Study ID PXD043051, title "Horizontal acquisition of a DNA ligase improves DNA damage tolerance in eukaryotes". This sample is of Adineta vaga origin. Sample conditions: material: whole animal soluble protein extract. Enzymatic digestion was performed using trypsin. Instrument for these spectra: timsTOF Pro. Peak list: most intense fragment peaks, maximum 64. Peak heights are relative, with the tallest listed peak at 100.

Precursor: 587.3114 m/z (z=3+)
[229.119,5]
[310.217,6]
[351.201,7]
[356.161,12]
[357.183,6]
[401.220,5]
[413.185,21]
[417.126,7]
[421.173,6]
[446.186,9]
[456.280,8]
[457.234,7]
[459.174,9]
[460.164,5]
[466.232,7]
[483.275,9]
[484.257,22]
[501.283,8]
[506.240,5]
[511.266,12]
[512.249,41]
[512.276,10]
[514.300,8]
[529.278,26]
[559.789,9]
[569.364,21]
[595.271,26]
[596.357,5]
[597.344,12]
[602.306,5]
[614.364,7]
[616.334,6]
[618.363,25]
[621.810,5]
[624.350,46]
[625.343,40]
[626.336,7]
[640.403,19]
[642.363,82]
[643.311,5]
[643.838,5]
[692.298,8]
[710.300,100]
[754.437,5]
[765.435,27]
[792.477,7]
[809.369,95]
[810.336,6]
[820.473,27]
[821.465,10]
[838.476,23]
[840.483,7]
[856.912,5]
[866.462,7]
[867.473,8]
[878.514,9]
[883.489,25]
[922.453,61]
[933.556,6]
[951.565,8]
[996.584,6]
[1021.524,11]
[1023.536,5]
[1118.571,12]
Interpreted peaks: 351.201 [y3], 356.161 [b3-17], 401.220 [internal PFGV], 413.185 [b4-17], 417.126 [internal DEDG], 459.174 [internal VDED], 466.232 [y4], 501.283 [a5], 511.266 [y9(2+)], 512.249 [b5-17], 512.276 [y14(3+)], 514.300 [internal PFGVI], 529.278 [b5], 559.789 [y10(2+)], 595.271 [y5], 614.364 [a6], 616.334 [y11(2+)], 624.350 [b6-18], 625.343 [b6-17], 642.363 [b6], 692.298 [y6-18], 710.300 [y6], 809.369 [y7], 820.473 [b8-18], 821.465 [b8-17], 838.476 [b8], 922.453 [y8], 933.556 [b9-18], 951.565 [b9], 1021.524 [y9], 1118.571 [y10]
Putative peptide: QPFGVIPVLVDEDGFK
Reliability: confident
Other contenders: none
Modifications: none
Error: -3.9 ppm
Share of listed intensity explained: 71%
Backbone bonds with an ion: 10 of 15
Probable co-eluting peptide: KLDVLANELFINMLK, charge 3, m/z 587.67; its peaks: 456.280 [b4], 569.364 [b5], 618.363 [y5], 640.403 [b6], 765.435 [y6], 878.514 [y7], 883.489 [b8]